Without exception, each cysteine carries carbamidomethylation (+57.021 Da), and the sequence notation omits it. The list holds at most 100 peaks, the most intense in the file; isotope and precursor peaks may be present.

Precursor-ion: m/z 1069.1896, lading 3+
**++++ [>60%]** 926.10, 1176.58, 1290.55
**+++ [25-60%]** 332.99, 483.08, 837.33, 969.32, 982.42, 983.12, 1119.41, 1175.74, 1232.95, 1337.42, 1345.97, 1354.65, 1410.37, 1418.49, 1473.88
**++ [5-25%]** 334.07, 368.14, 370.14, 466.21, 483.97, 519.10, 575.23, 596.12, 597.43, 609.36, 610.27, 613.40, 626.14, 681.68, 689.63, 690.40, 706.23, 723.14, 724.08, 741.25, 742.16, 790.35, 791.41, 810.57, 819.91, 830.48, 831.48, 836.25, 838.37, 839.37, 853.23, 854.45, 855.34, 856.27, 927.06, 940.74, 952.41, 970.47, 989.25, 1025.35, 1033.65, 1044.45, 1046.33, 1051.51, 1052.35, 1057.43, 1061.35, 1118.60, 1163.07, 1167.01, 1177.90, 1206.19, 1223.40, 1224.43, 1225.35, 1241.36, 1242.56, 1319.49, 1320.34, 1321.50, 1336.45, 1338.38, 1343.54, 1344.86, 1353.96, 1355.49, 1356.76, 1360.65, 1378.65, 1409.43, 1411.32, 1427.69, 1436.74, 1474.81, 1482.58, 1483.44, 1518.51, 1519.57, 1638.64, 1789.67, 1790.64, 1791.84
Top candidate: IQQQQDIDN(+0.98)GTLPDFISETASIRDADWK
Conf.: likely
Neutral mass: 3204.547 Da
Fragment ions:
332.99,y2+
370.14,b3+
519.10,y4+
626.14,b5+
723.14,b6-H2O+
741.25,b6+
742.16,b6+ isotope
790.35,y6+
791.41,y6+ isotope
819.91,y14++
836.25,b7-H2O+
837.33,b7-NH3+
838.37,b7-NH3+ isotope
854.45,b7+
926.10,y16++
952.41,b8-NH3+
969.32,b8+
970.47,b8+ isotope
982.42,y17++
1044.45,y9-NH3+
1061.35,y9+
1119.41,y20++
1176.58,y21++
1232.95,y22++
1290.55,y23++
1354.65,y24++
1360.65,y12-H2O+
1378.65,y12+
1418.49,y25++
1482.58,y26++
1638.64,y14+

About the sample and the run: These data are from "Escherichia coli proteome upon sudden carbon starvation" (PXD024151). Origin (species): Escherichia coli. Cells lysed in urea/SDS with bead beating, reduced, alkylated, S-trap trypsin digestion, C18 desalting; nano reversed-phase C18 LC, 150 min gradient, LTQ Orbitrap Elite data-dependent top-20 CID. Sample conditions: material: cells. The peptides come from proteins digested with trypsin. Instrument = LTQ Orbitrap Elite; fragmentation = CID. Fragment masses are of low resolution, good to about 0.5 m/z.